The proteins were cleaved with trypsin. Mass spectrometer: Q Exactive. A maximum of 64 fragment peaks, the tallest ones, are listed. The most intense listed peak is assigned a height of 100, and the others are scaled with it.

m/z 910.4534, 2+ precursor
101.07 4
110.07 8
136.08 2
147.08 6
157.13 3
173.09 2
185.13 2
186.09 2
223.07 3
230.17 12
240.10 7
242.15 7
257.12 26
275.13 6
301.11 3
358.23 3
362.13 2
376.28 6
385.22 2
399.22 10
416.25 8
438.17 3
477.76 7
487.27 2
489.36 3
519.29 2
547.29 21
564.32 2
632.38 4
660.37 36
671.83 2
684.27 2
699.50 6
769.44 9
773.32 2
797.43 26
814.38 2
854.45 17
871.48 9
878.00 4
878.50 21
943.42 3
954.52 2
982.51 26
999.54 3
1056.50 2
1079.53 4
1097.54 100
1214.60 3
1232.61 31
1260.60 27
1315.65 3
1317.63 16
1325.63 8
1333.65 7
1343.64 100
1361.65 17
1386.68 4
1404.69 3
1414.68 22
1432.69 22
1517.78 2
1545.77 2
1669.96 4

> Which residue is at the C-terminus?
Glutamine, i.e. Q.

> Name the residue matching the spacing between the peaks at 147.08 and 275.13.
Subtraction gives 128.05, which matches the residue mass of glutamine (Q) (128.06).

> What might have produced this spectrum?
(tmt)-WMLHGQDYTAIQQ - 99%

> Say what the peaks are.
101.07 -> Imm-Q, 110.07 -> Imm-H, 136.08 -> Imm-Y, 147.08 -> y1, 157.13 -> int(AI-CO), 173.09 -> int(TA), 185.13 -> int(AI), 186.09 -> int(GQ), 230.17 -> tag ion, 242.15 -> int(IQ), 257.12 -> y2-H2O, 275.13 -> y2, 301.11 -> int(GQD), 416.25 -> b1, 438.17 -> int(HGQD), 519.29 -> a2, 547.29 -> b2, 632.38 -> a3, 660.37 -> b3, 769.44 -> a4, 797.43 -> b4, 854.45 -> b5, 954.52 -> a6, 982.51 -> b6, 1079.53 -> b7-H2O, 1097.54 -> b7, 1232.61 -> a8, 1260.60 -> b8, 1333.65 -> a9, 1343.64 -> b9-H2O, 1361.65 -> b9, 1404.69 -> a10, 1414.68 -> b10-H2O, 1432.69 -> b10, 1517.78 -> a11, 1545.77 -> b11

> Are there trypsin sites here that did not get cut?
No missed sites.